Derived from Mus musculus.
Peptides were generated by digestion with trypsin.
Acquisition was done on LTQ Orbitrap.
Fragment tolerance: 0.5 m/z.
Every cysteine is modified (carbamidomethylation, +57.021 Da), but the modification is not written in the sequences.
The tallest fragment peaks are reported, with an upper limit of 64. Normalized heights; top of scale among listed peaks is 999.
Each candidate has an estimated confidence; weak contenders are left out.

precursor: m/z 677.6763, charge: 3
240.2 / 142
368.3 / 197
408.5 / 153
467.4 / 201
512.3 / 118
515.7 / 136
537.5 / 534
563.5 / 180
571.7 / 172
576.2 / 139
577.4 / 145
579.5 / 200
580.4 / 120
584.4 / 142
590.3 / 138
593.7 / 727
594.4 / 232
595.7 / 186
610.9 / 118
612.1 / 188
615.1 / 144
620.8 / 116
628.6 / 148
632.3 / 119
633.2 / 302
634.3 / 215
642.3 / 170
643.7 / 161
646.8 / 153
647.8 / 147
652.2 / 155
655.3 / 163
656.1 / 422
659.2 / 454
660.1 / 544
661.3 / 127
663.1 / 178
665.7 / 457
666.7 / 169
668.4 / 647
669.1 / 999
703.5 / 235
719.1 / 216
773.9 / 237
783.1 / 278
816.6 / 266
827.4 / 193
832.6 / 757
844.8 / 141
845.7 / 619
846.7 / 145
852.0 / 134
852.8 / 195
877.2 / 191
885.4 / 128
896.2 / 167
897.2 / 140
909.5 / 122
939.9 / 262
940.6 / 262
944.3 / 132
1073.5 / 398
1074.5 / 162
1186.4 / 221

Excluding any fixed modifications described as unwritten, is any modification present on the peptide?
Yes. To be listed: oxidation on M2 and a heavy SILAC label on K17.

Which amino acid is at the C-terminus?
Lysine, written K.

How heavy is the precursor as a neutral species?
(m/z − 1.00728) × 3 = 2030.007 Da.

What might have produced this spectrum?
NM(+15.99)AEQIIQEIYSQVQSK(+6.02)
Confidence: high

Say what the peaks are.
mz,ion
240.2,y2
368.3,y3
467.4,y4
537.5,b9^2+
577.4,y5-18
590.3,b5
593.7,b10^2+
656.1,y11-18^2+
703.5,b6
719.1,b12^2+
783.1,b13^2+
816.6,b7
832.6,b14^2+
845.7,y7
846.7,y7 isotope
939.9,b16^2+
1073.5,b9
1074.5,b9 isotope

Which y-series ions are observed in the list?
y2, y3, y4 and y7.

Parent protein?
Transketolase (Tkt, P40142), residues 265 to 281.

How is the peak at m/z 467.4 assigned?
Identity of m/z 467.4: y4 - the last 4 residues (VQSK), charge 1+.

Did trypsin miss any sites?
It has none.